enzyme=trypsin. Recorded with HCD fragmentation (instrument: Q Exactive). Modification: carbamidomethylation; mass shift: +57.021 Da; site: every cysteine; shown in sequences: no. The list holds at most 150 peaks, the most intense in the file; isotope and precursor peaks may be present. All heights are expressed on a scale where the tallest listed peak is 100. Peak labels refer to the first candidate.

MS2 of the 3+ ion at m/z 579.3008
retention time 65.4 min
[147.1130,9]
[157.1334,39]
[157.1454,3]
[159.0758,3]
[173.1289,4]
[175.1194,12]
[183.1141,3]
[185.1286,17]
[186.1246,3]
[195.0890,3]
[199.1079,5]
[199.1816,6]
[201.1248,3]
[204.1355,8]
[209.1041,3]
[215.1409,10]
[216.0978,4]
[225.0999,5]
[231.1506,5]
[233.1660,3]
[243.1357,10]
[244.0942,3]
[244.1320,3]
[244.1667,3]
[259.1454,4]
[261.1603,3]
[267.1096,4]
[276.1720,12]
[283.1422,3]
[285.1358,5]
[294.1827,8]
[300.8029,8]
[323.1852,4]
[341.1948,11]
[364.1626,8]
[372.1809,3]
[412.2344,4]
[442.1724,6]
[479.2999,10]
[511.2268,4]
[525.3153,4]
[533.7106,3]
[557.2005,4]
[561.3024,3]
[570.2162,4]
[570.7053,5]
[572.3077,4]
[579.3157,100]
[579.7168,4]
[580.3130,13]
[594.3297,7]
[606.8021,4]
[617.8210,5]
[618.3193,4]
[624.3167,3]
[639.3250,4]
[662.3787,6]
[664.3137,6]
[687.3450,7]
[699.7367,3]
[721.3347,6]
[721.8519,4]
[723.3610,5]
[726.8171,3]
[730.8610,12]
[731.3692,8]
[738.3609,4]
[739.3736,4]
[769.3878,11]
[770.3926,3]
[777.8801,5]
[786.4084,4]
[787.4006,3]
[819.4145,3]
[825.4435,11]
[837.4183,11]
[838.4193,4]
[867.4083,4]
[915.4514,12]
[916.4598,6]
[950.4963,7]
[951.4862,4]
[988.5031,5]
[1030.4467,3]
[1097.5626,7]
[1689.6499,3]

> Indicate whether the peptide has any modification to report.
Yes, it carries deamidation on N10.

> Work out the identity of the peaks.
147.1130 = y1, 259.1454 = b2-NH3, 276.1720 = b2, 294.1827 = y2, 364.1626 = PEH internal, 479.2999 = y4, 594.3297 = y5, 617.8210 = y10 2+, 618.3193 = y10 2+ M+1, 624.3167 = PEHFL internal, 639.3250 = b5, 721.8519 = b12 2+, 723.3610 = y6, 730.8610 = y12 2+, 731.3692 = y12 2+ M+1, 738.3609 = PEHFLN internal, 786.4084 = b6, 819.4145 = y7-H2O, 837.4183 = y7, 838.4193 = y7 M+1, 950.4963 = y8, 1097.5626 = y9

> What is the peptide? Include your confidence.
FKPEHFLNEN[Deamidated]GKFK (0.99)

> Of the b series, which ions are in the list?
b2, b5, b6 and b12.

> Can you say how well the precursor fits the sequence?
The error is +4.4 ppm relative to the theoretical m/z of 579.2983.